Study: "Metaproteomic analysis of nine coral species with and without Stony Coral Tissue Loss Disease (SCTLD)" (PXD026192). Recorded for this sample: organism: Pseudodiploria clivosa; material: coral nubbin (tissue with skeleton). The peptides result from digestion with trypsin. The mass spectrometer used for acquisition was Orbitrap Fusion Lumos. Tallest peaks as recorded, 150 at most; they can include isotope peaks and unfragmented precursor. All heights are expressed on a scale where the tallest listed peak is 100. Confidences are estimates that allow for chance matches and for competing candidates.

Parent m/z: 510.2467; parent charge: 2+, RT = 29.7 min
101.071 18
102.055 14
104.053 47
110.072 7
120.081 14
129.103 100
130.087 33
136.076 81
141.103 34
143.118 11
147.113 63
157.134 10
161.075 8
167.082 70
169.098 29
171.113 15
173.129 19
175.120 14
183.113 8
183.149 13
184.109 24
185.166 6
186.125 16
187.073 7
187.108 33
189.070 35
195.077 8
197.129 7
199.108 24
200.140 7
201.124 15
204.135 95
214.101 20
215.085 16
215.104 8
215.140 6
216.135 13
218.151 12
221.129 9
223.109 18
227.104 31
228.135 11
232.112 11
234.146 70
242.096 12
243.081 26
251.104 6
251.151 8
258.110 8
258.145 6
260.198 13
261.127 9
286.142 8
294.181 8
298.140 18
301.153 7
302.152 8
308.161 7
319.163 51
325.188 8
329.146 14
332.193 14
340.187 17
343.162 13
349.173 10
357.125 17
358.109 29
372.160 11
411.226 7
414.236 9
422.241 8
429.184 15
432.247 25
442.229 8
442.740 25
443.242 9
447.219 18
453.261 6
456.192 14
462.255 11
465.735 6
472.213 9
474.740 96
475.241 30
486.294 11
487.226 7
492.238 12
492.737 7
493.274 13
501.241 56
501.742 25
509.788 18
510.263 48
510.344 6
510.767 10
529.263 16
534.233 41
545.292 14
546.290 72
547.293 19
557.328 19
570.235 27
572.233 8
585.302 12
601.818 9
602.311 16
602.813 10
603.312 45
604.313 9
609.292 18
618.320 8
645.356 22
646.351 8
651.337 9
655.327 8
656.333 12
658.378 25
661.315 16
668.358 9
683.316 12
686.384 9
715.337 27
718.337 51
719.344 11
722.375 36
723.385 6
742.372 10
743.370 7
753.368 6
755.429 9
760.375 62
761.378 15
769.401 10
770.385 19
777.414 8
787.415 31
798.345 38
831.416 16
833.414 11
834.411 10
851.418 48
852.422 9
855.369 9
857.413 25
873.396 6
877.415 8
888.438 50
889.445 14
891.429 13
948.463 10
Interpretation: MGLN(deam)GVDNAK, 0.99
Modified residues: deamidation on N4
Precursor error: +3.4 ppm
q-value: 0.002
Order not fixed by the main ion series: none
Peak annotations: 104.053 Imm-M; 129.103 y1-H2O; 130.087 y1-NH3; 147.113 y1; 161.075 a2; 189.070 b2; 200.140 y2-H2O; 201.124 y2-NH3; 218.151 y2; 286.142 GLN(deam) internal; 302.152 b3; 329.146 VDN internal; 332.193 y3; 343.162 GLN(deam)G internal; 447.219 y4; 456.192 b5-H2O; 501.241 parent-H2O 2+; 501.742 parent-H2O 2+ 13C; 529.263 y5-NH3; 546.290 y5; 547.293 y5 13C; 585.302 y6-H2O; 603.312 y6; 604.313 y6 13C; 718.337 y7; 719.344 y7 13C; 831.416 y8; 855.369 b9-H2O; 888.438 y9; 889.445 y9 13C